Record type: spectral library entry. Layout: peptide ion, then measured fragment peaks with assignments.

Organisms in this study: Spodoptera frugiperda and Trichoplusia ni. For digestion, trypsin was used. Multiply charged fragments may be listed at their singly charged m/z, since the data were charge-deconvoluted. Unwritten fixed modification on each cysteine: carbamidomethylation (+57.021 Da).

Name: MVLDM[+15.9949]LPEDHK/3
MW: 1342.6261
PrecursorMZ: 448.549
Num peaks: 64
120.081 126
129.102 17 y(1)-H2O+
130.085 12 y(1)-NH3+
136.076 16
147.113 21 y(1)+
149.045 73
150.045 46
151.042 49
158.101 75
167.055 56
168.056 17
169.052 25
171.151 13
185.164 38
201.123 17
203.121 195 a(2)+
203.139 163
215.089 10
219.149 233
223.063 22
224.063 24
225.041 17
226.042 17
227.040 19
229.117 12
231.116 41 b(2)+
233.132 13
247.144 290
261.158 46
263.070 48
266.160 21 y(2)-H2O+
284.172 106 y(2)+
312.154 14
342.019 68
342.130 19
343.015 132
344.016 310
359.028 47
360.029 199
361.026 403
362.026 999
376.155 87
399.199 17 y(3)+
410.129 14
431.088 13
432.086 153
443.210 15 y(7)++
451.195 15
459.224 23 b(4)+
479.189 46
497.198 16
504.256 14
516.264 14
528.250 12
557.273 14 y(9)++
607.285 38 y(5)-H2O+
625.295 337 y(5)+
738.378 50 y(6)+
748.371 20
768.363 14
885.419 32 y(7)+
936.457 18
1000.436 75 y(8)+
1346.930 13
Match confidence: 0.99

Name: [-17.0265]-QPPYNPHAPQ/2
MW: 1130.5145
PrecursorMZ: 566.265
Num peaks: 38
126.417 22
129.103 30
147.076 46 y(1)+
169.097 31 internal AP
171.327 25
171.492 28
181.097 413 a(2)+
209.091 684 b(2)+
227.103 27 y(2)-NH3+
229.238 36
233.129 652 internal PY-CO
235.119 665 internal PH
244.130 720 y(2)+
261.124 178 internal PY
278.113 35 internal YN
278.147 29 a(3)+
306.155 469 internal PHA
315.166 270 y(3)+
330.145 304
347.175 65
375.166 721 internal PYN
381.990 33
420.198 141 internal NPHA
441.218 48
452.226 212 y(4)+
462.217 209 y(8)++
462.727 43
502.738 30
549.279 999 y(5)+
583.262 154 b(5)+
609.272 41
635.299 32
652.324 53
658.506 37
663.313 171 y(6)+
680.315 299 b(6)+
826.395 62 y(7)+
923.434 308 y(8)+
Match confidence: 0.99

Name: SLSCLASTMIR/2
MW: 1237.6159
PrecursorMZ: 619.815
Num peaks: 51
133.043 31 imm. C(cam)
139.051 15
173.129 558 a(2)+
175.119 74 y(1)+
201.124 250 b(2)+
213.034 27
220.075 34 internal SC-CO
230.059 13 internal SC-H2O
246.128 37 internal CL-CO
248.070 163 internal SC
252.135 16
270.145 100 b(3)-H2O+
271.177 20 y(2)-NH3+
274.122 40 internal CL
287.172 22
288.156 58 b(3)+
288.200 29 y(2)+
302.116 12
305.184 17
339.166 40
343.142 21 internal LSC-H2O
345.159 23 internal CLA
357.178 14
361.154 75 internal LSC
402.177 14
412.165 13
419.245 46 y(3)+
420.191 10 a(4)+
430.175 56 b(4)-H2O+
432.193 21 internal SCLA
448.185 22 b(4)+
452.251 18
467.239 11 y(8)-H2O++
476.243 31 y(8)++
510.754 12 y(9)-H2O++
519.233 17
520.293 97 y(4)+
533.273 13 a(5)+
561.271 12 b(5)+
607.324 445 y(5)+
610.811 13 p-H2O++
660.352 23 y(6)-H2O+
661.342 11
678.361 983 y(6)+
773.429 17 y(7)-H2O+
791.445 645 y(7)+
794.413 19
951.476 401 y(8)+
1020.499 59 y(9)-H2O+
1037.467 13
1038.508 999 y(9)+
Match confidence: 0.99